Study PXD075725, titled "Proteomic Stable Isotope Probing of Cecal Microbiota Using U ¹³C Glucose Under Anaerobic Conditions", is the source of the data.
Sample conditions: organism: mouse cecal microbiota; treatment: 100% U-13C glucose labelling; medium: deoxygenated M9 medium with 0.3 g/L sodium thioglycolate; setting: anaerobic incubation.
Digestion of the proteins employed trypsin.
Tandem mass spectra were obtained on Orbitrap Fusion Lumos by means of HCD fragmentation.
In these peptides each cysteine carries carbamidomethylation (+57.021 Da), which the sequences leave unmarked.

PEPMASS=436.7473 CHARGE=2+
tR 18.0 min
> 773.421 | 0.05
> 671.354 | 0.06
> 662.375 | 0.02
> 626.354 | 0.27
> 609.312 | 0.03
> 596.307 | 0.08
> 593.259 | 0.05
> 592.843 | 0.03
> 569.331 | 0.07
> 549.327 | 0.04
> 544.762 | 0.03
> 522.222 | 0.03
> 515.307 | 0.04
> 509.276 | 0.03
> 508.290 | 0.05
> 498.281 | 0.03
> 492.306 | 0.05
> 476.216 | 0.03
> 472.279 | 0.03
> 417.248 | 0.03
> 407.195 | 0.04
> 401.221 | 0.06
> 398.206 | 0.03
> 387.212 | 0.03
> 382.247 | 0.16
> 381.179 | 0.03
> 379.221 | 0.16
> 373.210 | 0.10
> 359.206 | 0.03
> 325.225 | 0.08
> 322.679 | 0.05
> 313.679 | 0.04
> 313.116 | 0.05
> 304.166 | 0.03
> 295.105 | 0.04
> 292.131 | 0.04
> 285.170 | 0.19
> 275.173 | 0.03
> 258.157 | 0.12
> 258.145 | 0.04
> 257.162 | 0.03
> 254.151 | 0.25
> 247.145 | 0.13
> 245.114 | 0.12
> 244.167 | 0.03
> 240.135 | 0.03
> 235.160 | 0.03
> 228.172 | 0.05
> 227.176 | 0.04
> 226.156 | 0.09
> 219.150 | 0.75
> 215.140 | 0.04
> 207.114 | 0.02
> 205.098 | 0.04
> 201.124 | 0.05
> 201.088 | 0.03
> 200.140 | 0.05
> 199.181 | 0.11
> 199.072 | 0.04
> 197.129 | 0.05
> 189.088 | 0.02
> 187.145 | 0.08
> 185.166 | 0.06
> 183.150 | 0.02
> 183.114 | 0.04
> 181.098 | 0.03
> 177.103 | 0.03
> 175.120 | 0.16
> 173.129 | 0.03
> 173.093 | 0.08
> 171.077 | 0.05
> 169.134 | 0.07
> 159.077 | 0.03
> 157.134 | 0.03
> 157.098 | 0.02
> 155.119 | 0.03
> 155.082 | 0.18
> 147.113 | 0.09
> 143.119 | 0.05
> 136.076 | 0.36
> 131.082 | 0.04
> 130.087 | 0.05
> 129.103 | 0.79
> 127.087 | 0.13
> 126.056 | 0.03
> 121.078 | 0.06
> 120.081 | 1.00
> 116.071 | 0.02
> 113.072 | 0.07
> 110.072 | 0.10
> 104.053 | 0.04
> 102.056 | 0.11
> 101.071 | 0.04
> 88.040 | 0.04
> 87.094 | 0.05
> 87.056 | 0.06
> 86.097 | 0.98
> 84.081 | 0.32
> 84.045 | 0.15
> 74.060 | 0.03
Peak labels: imm E-H2O 84.05 | imm K-NH3 84.08 | imm E 102.06 | imm F 120.08 | a2 219.15 | y2 245.11 | b2 247.15 | int(GPV) 254.15 | y5^2 285.17 | b3 304.17 | y6^2 313.68 | int(PVK) 325.23 | y3 373.21 | int(GPVK) 382.25 | y7^2 387.21 | b4 401.22 | y4 472.28 | y5 569.33 | y6 626.35 | y7 773.42
Best match: VFGPVKPE
Conf.: 99%
Competing matches: none
Calculated monoisotopic mass: 871.4804 Da; Precursor error: -0.4 ppm; Explained intensity: 39%; Backbone bonds with an ion: 6 of 7; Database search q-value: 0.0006; Precursor neutral mass: 871.480 Da